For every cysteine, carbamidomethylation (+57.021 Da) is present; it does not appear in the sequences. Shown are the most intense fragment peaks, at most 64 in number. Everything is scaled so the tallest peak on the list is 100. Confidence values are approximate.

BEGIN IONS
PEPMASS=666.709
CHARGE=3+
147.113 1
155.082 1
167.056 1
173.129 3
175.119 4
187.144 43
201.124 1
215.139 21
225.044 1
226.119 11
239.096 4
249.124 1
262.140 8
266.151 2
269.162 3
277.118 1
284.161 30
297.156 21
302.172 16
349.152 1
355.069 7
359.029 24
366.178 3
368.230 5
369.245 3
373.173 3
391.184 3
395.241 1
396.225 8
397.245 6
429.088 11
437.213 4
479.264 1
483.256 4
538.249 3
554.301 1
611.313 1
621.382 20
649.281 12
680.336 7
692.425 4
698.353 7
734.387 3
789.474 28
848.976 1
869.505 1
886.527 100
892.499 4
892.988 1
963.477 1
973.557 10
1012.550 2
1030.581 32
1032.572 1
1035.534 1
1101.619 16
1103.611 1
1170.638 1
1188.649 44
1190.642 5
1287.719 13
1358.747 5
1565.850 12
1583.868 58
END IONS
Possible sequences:
#1 TLSLPGAAVSAGSPPAPVLHR (secure)
Modified residues: none; Matched intensity: 80%; Backbone bonds with an ion: 14 of 20
Peak identities:
175.119 y1
621.382 y5
692.425 y6
789.474 y7
395.241 y7++
886.527 y8
973.557 y9
1030.581 y10
1101.619 y11
1188.649 y12
1287.719 y13
1358.747 y14
1583.868 y17
848.976 y18++
892.499 y19++
215.139 b2
302.172 b3
869.505 y8-NH3
1170.638 y12-H2O
1565.850 y17-H2O
284.161 b3-H2O
397.245 b4-H2O
187.144 a2
155.082 internal PG
173.129 internal LS-CO
201.124 internal LS
226.119 internal PGA
266.151 internal PPA
297.156 internal PGAA
396.225 internal PGAAV
483.256 internal PGAAVS

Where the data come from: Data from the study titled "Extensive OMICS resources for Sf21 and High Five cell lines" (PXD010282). The study's record names Spodoptera frugiperda and Trichoplusia ni. The proteins had been digested by trypsin. Peaks come from MaxQuant's processed lists, in which most multiply charged fragments are given as 1+.